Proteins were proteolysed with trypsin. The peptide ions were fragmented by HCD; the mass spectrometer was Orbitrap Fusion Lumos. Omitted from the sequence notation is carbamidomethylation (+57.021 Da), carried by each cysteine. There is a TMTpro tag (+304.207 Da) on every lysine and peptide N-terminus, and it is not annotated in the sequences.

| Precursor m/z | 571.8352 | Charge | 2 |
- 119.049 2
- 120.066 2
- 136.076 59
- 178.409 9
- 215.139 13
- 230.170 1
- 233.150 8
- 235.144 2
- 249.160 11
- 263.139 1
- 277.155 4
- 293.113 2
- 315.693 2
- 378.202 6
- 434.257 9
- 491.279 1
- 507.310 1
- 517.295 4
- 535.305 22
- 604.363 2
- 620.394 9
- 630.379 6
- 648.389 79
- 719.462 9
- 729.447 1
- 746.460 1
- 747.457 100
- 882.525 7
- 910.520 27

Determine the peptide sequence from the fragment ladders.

The precursor has m/z 571.8352 and charge 2+, which gives a neutral mass of 1141.656 Da.

From the N-terminus, the b series, with one proton (1.007) as its origin:
b1 434.257: +433.250 = E with the terminal +304.21
b2 535.305: +101.048 = T
b3 648.389: +113.084 = L/I
b4 747.457: +99.068 = V
b5 910.520: +163.063 = Y
Remainder from the last b ion to MH+ minus water: 214.13 = maybe L/I + T; order not shown

The steps fix ETLVY[214.13 Da], where a mass stands for residues that they leave open. L stands for leucine or isoleucine, which have the same mass.

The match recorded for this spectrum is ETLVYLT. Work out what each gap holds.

LT weighs 214.132, for the gap of 214.13.
The peptide's calculated mass is 1141.656 Da.

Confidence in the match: 99%
Peak labels: y1 120.066, imm. Y 136.076, y2-H2O 215.139, y2 233.150, int. VY-CO 235.144, int. YL-CO 249.160, int. VY 263.139, int. YL 277.155, y3-H2O 378.202, b1 434.257, a2 507.310, b2-H2O 517.295, b2 535.305, a3 620.394, b3-H2O 630.379, b3 648.389, a4 719.462, b4-H2O 729.447, b4 747.457, a5 882.525, b5 910.520